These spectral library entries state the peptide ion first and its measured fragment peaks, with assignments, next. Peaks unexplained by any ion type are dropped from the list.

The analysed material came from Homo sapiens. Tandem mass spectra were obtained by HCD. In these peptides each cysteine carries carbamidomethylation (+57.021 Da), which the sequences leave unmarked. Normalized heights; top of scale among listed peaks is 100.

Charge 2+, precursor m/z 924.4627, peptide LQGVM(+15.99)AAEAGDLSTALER
175.119 / 23 [y1]
242.150 / 79 [b2]
299.171 / 28 [b3]
375.169 / 13 [internal-GVM(+15.99)A]
589.337 / 14 [y5]
676.366 / 20 [y6]
789.443 / 59 [y7]
961.504 / 100 [y9]
1032.527 / 80 [y10]
1161.583 / 95 [y11]
1232.608 / 85 [y12]
1303.636 / 74 [y13]
1386.682 / 24 [y14-CH4SO]
1450.667 / 46 [y14]
Estimated probability: 0.99

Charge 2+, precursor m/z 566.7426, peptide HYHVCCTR
110.071 / 100 [immonium H]
112.087 / 3 [immonium R-NH3]
133.043 / 1 [immonium C(cam)]
136.075 / 8 [immonium Y]
158.092 / 3 [y1-NH3]
175.119 / 15 [y1]
209.139 / 7 [internal-HV-CO]
237.135 / 5 [internal-HV]
273.134 / 62 [a2]
276.167 / 2 [y2]
301.129 / 64 [b2]
321.068 / 2 [internal-CC]
400.199 / 3 [internal-YHV]
416.681 / 16 [y6++]
420.177 / 19 [b3-H2O]
436.200 / 3 [y3]
438.188 / 2 [b3]
498.211 / 8 [y7++]
579.199 / 4 [y4-NH3]
596.225 / 18 [y4]
695.294 / 35 [y5]
815.327 / 6 [y6-NH3]
832.353 / 73 [y6]
995.410 / 20 [y7]
Estimated probability: 0.99

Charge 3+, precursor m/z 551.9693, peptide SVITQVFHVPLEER
101.071 / 7 [immonium Q]
110.071 / 9 [immonium H]
120.080 / 5 [immonium F]
159.112 / 100 [a2]
169.133 / 3 [internal-VP-CO]
175.119 / 10 [y1]
183.149 / 2 [internal-PL-CO]
187.107 / 27 [b2]
187.143 / 5 [internal-IT-CO]
197.128 / 5 [internal-VP]
200.138 / 3 [internal-QV-CO]
209.140 / 3 [internal-HV-CO]
211.143 / 2 [internal-PL]
212.102 / 1 [internal-TQ-H2O]
215.138 / 3 [internal-IT]
228.134 / 3 [internal-QV]
230.113 / 16 [internal-TQ]
237.134 / 4 [internal-HV]
257.138 / 2 [internal-FH-CO]
285.133 / 6 [internal-FH]
304.161 / 12 [y2]
322.174 / 2 [y5++]
325.186 / 9 [internal-ITQ-H2O]
329.181 / 8 [internal-TQV]
343.197 / 5 [internal-ITQ]
384.202 / 7 [internal-VFH]
440.237 / 3 [y7++]
442.265 / 3 [internal-VITQ]
476.247 / 2 [internal-TQVF]
513.772 / 3 [y8++]
546.288 / 2 [y4]
563.305 / 3 [y9++]
618.329 / 3 [y10-H2O++]
618.825 / 5 [y10-NH3++]
626.314 / 3 [y5-NH3]
627.330 / 3 [y10++]
643.339 / 46 [y5]
677.856 / 9 [y11++]
725.380 / 2 [y6-NH3]
734.400 / 6 [y12++]
742.407 / 16 [y6]
879.466 / 19 [y7]
1026.534 / 19 [y8]
1125.602 / 6 [y9]
1253.658 / 1 [y10]
Estimated probability: 0.99